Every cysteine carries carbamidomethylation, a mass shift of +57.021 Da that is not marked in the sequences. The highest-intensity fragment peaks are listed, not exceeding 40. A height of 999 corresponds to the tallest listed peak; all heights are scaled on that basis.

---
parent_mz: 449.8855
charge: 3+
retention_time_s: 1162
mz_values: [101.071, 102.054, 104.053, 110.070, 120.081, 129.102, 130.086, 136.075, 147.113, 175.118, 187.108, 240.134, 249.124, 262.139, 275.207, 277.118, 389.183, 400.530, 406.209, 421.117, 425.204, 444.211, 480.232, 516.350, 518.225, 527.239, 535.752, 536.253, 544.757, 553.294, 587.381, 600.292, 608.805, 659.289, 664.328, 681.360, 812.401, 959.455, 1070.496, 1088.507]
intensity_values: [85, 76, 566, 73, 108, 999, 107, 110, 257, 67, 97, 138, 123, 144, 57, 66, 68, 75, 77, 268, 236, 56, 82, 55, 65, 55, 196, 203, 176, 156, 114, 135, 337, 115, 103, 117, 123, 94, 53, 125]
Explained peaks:
147.113: y1 +K
262.139: y2 +D
425.204: y3 +Y
553.294: y4 +K
681.360: y5 +Q
812.401: y6 +M
959.455: y7 +F
480.232: y7^2+
1088.507: y8 +E
544.757: y8^2+
608.805: y9^2+ +K
389.183: b3 +MKE
536.253: b4 +F
129.102: y1-H2O
130.086: y1-NH3
664.328: y5-NH3
1070.496: y8-H2O
535.752: y8-H2O^2+
600.292: y9-NH3^2+
444.211: precursor-NH3^3+
249.124: int. EF-CO
277.118: int. EF
101.071: immonium Q
102.054: immonium E
104.053: immonium M
120.081: immonium F
136.075: immonium Y
Proposed sequence: MKEFMQKYDK (confidence 99%)
Modified residues: none
Monoisotopic mass: 1346.6363 Da
Mass error: -1.2 ppm
Intensity explained: 80%
From protein: Calretinin (CALB2, P22676)
Protein positions: 68-77
Taxon: Homo sapiens
Precursor neutral mass: 1346.635 Da
Stretches of unproven order: none

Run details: The analysed material came from Homo sapiens. Digestion: trypsin. MS/MS fragmentation: HCD.